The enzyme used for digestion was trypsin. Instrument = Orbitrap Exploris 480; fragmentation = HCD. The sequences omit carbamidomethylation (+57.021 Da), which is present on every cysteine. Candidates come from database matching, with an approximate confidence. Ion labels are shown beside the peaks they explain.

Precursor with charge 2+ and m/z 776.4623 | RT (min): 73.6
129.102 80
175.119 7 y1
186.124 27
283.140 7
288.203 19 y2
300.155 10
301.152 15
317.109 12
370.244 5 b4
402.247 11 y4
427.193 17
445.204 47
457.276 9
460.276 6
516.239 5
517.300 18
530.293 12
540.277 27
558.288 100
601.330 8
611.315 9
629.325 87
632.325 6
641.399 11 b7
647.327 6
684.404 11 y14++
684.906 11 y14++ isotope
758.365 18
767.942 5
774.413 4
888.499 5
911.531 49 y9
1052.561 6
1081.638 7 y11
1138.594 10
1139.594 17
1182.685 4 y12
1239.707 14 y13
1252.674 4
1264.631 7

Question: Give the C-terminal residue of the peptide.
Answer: Arginine, i.e. R.

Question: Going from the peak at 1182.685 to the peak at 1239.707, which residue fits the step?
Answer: The observed gap, 57.022, agrees with the residue mass of glycine (G), 57.021.

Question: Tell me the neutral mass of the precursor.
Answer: 1550.910 Da. Working: subtract the proton mass 1.00728 from the m/z, then multiply by 2.

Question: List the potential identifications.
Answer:
  ALKGTGIPLIADGGLR | firm

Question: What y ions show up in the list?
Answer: y1, y2, y4, y9, y11, y12, y13 and y14.

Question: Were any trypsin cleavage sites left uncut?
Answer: 1 left uncut: after K3.

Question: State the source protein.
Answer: Inosine-5'-monophosphate dehydrogenase (guaB, A0A174IGR6, Bacteroides xylanisolvens), residues 331 to 346 (other genes whose proteins hold it: 1).